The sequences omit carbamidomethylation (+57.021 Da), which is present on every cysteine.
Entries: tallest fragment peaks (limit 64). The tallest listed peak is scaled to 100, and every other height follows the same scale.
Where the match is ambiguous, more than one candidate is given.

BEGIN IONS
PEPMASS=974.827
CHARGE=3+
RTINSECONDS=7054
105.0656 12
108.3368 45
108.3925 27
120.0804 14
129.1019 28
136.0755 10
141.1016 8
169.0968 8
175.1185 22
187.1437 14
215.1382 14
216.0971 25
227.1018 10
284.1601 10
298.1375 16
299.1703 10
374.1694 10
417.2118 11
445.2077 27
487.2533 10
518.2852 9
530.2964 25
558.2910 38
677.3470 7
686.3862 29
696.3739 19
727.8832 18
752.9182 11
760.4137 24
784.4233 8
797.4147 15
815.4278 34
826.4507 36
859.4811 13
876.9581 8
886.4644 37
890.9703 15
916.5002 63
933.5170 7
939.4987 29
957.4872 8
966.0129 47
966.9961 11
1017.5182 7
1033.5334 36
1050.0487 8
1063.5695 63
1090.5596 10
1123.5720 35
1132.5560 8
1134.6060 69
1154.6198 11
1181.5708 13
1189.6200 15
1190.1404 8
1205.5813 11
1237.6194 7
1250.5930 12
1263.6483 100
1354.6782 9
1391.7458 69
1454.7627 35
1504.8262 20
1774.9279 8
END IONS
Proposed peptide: ITSFLDPDGWKTVLVDNQDFLKELE
P(correct): 90%
PTMs: none; Chemical formula: C134H204N30O43; Explained intensity: 12%; Bonds covered: 6 of 24; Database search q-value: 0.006; Measured neutral mass: 2921.459 Da
Annotated peaks: 120.0804 -> immonium F, 187.1437 -> a2, 215.1382 -> b2, 284.1601 -> b3-H2O, 518.2852 -> y4, 677.3470 -> b6, 760.4137 -> y6-H2O, 1017.5182 -> y17^2+, 1123.5720 -> y19^2+, 1237.6194 -> y21^2+, 1250.5930 -> y10, 1354.6782 -> y23^2+

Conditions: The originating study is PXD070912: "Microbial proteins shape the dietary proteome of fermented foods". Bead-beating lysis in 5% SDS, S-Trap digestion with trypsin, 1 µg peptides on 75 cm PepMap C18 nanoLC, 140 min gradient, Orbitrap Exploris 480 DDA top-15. Experimental condition: material: tempeh; extract: SDS lysate, S-Trap tryptic peptides. The protease here was trypsin. Mass spectrometer Orbitrap Exploris 480, fragmentation HCD.